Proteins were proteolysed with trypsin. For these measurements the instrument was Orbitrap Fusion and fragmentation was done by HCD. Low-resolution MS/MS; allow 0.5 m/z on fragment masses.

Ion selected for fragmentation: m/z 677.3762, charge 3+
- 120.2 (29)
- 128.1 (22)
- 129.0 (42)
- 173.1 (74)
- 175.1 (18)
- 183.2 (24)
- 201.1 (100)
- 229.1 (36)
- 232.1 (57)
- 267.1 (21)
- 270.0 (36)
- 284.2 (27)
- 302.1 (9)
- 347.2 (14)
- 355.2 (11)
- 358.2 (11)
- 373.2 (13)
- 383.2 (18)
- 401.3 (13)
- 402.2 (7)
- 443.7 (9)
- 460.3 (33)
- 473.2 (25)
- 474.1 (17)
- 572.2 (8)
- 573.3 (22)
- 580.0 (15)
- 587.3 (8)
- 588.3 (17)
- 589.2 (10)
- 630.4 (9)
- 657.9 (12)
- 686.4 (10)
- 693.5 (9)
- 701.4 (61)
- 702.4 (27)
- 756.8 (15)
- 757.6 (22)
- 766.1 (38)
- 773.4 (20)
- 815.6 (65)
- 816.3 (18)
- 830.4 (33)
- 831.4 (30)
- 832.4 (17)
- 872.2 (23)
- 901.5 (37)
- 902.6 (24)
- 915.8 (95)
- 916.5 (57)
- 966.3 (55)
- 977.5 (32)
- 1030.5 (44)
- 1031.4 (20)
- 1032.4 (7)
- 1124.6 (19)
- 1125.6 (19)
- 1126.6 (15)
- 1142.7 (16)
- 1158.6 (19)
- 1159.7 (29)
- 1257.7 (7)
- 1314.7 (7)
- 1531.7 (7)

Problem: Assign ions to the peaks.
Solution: b2 = 201.1, y18++ = 915.8, a2 = 173.1, y16++ = 815.6, y14++ = 701.4, y2 = 232.1, y19++ = 966.3, y10 = 1030.5, y15++ = 766.1, y9 = 901.5, b3-H2O = 270.0, y4 = 460.3, y9 M+1 = 902.6, b2-H2O = 183.2, y17++ = 872.2, y5 = 573.3, y7 or b8 = 773.4, y10 M+1 = 1031.4, y11 = 1158.6, y1 = 175.1, b4-H2O = 383.2, y11++ = 580.0, y3 = 347.2, b4 = 401.3, y13++ = 657.9, y6 = 686.4, y13 = 1314.7

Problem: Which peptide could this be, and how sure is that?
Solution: VTSLVESGVKEGASLLLDGR [high]

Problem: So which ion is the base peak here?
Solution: That's b2 at m/z 201.1, in other words the first 2 residues (VT), charge 1+.

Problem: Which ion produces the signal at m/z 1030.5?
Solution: m/z 1030.5 is assigned as y10, that is, the last 10 residues (EGASLLLDGR), charge 1+.